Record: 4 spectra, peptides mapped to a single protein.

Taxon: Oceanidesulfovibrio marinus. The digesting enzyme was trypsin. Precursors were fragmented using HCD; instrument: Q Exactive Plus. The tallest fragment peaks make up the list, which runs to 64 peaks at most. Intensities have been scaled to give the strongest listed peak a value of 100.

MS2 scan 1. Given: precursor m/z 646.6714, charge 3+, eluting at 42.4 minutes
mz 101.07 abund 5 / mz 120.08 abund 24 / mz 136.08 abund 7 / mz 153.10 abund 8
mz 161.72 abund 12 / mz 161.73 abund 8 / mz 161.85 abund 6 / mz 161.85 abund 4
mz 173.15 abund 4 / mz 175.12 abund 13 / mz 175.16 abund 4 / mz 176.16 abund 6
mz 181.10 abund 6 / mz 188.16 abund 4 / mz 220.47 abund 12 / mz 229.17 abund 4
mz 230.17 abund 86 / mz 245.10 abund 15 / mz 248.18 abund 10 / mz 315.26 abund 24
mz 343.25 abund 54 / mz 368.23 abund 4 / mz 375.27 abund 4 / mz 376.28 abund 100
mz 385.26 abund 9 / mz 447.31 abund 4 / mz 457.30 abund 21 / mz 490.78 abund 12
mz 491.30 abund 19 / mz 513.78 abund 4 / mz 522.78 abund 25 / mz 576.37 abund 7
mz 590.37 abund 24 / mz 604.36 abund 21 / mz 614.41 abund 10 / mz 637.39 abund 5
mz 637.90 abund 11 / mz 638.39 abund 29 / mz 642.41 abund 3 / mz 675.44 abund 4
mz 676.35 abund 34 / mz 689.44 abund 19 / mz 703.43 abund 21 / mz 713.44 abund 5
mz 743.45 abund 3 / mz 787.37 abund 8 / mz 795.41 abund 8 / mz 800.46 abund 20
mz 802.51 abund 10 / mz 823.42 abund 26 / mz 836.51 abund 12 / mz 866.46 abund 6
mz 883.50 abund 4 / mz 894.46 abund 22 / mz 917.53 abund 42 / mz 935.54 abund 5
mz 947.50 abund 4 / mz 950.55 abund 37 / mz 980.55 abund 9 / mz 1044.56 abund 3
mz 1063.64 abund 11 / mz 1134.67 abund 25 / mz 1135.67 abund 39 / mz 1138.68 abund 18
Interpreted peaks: {"120.08": "Imm-F", "136.08": "Imm-Y", "175.12": "y1", "230.17": "tag ion", "368.23": "y3-NH3", "385.26": "y3", "490.78": "y10-CH4SO²⁺", "513.78": "y10-H2O²⁺", "522.78": "y10²⁺", "676.35": "b4", "743.45": "y7", "800.46": "y8", "823.42": "b5", "866.46": "a6", "883.50": "y9-CH4SO", "894.46": "b6", "947.50": "y9", "980.55": "y10-CH4SO", "1044.56": "y10"}
Sequence: [TMT6plex]-PYADFAPM[Oxidation]GGTSIPLR - confident, 99%

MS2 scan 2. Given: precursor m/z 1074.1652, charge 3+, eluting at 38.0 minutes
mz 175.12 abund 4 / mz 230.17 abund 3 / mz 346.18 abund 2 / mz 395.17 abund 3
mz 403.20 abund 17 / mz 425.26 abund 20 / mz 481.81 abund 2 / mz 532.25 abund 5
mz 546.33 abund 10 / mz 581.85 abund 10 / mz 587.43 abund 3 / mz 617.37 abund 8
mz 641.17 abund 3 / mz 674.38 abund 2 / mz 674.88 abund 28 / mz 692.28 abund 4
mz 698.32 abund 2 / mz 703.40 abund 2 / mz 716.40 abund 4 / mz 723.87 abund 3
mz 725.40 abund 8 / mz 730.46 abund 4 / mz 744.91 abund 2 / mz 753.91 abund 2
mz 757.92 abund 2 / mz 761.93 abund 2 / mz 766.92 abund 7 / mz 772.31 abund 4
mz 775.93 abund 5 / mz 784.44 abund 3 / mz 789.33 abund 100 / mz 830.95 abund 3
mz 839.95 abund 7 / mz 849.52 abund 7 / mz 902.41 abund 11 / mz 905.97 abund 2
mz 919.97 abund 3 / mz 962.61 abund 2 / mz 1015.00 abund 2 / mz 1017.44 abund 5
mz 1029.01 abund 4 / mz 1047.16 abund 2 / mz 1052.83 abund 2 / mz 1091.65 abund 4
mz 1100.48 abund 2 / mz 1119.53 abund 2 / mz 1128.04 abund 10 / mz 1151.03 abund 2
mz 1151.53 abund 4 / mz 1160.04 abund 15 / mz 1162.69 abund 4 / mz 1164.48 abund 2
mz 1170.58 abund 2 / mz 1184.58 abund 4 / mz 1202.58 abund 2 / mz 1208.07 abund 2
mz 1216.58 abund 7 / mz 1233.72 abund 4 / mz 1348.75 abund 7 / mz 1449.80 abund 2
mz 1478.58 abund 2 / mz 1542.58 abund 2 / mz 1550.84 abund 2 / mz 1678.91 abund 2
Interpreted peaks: {"175.12": "y1", "230.17": "tag ion", "346.18": "y3", "395.17": "y7²⁺", "403.20": "y4", "425.26": "b3²⁺", "481.81": "b4²⁺", "532.25": "y5", "546.33": "b5²⁺", "581.85": "b6²⁺", "587.43": "b1", "617.37": "b7²⁺", "641.17": "C[Carbamidomethyl]W[Dioxidation]M[Oxidation]D internal", "674.88": "b8²⁺", "692.28": "y6", "716.40": "b9-H2O²⁺", "725.40": "b9²⁺", "766.92": "b10-H2O²⁺", "772.31": "y7-NH3", "775.93": "b10²⁺", "789.33": "y7", "830.95": "b11-H2O²⁺", "839.95": "b11²⁺", "849.52": "b3", "902.41": "y8", "919.97": "b12²⁺", "962.61": "b4", "1017.44": "y9", "1029.01": "b13²⁺", "1052.83": "precursor-CH4SO³⁺", "1091.65": "b5", "1100.48": "y10-CH4SO", "1151.03": "b15-H2O²⁺", "1151.53": "b15-NH3²⁺", "1160.04": "b15²⁺", "1162.69": "b6", "1164.48": "y10", "1208.07": "b16-NH3²⁺", "1216.58": "b16²⁺", "1233.72": "b7", "1348.75": "b8", "1449.80": "b9", "1478.58": "y12-CH4SO", "1542.58": "y12", "1550.84": "b10", "1678.91": "b11"}
Sequence: [TMT6plex]-K[TMT6plex]FDIEAADTTQC[Carbamidomethyl]W[Dioxidation]M[Oxidation]DIPC[Carbamidomethyl]EGGNR - probable, 90%

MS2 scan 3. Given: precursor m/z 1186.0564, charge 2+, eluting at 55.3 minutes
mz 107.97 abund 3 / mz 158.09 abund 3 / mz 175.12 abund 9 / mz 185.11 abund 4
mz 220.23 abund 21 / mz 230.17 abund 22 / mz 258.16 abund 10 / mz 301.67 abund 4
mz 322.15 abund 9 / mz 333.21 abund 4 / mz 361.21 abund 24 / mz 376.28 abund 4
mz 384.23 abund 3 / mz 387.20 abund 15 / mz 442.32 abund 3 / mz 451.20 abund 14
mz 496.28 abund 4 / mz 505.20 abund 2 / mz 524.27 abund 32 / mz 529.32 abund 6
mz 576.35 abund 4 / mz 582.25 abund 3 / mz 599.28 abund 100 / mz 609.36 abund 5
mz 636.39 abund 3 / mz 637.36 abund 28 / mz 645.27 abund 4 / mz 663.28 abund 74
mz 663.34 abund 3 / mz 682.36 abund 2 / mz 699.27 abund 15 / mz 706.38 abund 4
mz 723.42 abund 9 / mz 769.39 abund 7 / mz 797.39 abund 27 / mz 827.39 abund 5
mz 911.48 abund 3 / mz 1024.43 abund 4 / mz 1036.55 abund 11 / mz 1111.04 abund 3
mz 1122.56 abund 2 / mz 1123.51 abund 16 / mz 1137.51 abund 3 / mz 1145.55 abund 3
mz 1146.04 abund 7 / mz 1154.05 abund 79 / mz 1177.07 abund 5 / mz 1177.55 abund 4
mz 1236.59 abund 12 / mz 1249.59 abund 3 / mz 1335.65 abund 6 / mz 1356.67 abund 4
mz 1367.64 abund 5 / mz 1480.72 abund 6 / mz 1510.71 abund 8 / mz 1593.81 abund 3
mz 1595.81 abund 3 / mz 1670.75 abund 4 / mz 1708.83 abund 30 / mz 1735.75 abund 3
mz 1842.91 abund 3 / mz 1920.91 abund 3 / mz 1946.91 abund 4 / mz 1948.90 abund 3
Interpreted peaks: {"158.09": "y1-NH3", "175.12": "y1", "230.17": "tag ion", "258.16": "y2-CH4SO", "322.15": "y2", "333.21": "a1", "361.21": "b1", "387.20": "y3-CH4SO", "451.20": "y3", "496.28": "a2", "524.27": "b2", "599.28": "y5-CH4SO", "609.36": "a3", "637.36": "b3", "645.27": "y5-H2O", "663.28": "y5", "769.39": "a4", "797.39": "b4", "827.39": "y7-CH4SO", "1123.51": "b7", "1154.05": "precursor-CH4SO²⁺", "1236.59": "b8", "1367.64": "b9", "1480.72": "b10", "1510.71": "y13-CH4SO", "1593.81": "b11", "1670.75": "y14-CH4SO", "1708.83": "b12", "1920.91": "b14", "1946.91": "y16-CH4SO"}
Sequence: [TMT6plex]-MYIC[Carbamidomethyl]PNDLMILDPDEM[Oxidation]R - confident, 99%

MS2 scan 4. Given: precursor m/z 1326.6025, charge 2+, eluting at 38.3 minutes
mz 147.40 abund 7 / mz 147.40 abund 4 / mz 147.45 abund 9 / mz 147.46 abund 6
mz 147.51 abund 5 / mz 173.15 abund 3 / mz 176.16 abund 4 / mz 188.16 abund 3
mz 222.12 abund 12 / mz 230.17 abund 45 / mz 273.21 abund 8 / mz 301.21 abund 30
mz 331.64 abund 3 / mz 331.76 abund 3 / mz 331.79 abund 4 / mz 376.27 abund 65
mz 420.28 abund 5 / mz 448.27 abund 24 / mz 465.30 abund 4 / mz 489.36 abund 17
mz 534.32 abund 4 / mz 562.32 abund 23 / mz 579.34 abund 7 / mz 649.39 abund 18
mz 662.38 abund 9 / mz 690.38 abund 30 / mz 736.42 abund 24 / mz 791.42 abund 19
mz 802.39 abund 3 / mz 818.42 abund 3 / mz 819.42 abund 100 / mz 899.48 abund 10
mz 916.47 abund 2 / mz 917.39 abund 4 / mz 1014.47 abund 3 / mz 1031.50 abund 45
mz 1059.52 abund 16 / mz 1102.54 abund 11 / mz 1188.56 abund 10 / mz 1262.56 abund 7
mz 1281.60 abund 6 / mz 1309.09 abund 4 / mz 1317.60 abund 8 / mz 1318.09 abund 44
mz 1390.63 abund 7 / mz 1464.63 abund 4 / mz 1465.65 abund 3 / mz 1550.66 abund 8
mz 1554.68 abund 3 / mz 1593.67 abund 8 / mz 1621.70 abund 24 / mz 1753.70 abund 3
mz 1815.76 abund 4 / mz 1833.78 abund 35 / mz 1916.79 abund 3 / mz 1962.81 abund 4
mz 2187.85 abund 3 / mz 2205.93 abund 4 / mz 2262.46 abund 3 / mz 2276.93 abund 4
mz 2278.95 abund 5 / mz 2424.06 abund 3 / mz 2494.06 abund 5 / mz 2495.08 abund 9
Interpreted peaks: {"230.17": "tag ion", "273.21": "a1", "301.21": "b1", "376.27": "y1", "420.28": "a2", "448.27": "b2", "489.36": "y2", "534.32": "a3", "562.32": "b3", "649.39": "y3", "662.38": "a4", "690.38": "b4", "736.42": "y4", "791.42": "a5", "802.39": "b5-NH3", "819.42": "b5", "899.48": "y5", "916.47": "b6", "917.39": "y12²⁺", "1014.47": "b7-NH3", "1031.50": "b7", "1059.52": "y6", "1102.54": "b8", "1188.56": "y7", "1262.56": "b9", "1317.60": "precursor-H2O²⁺", "1318.09": "precursor-NH3²⁺", "1390.63": "y8", "1464.63": "b10", "1550.66": "y9", "1593.67": "b11", "1621.70": "y10", "1753.70": "b12", "1815.76": "y12-H2O", "1833.78": "y12", "1916.79": "b13", "1962.81": "y13", "2276.93": "b16"}
Sequence: [TMT6plex]-AFNQEPDAC[Carbamidomethyl]W[Oxidation]EC[Carbamidomethyl]YSC[Carbamidomethyl]IK[TMT6plex] - probable, 90%

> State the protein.
Adenylyl-sulfate reductase subunit beta (aprB, A0A6P1ZM66).

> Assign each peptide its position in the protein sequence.
MYICPNDLMILDPDEMR (22-38), AFNQEPDACWECYSCIK (39-55), PYADFAPMGGTSIPLR (66-81), KFDIEAADTTQCWMDIPCEGGNR (145-167).

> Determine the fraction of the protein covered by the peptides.
44% (73 of 167 residues).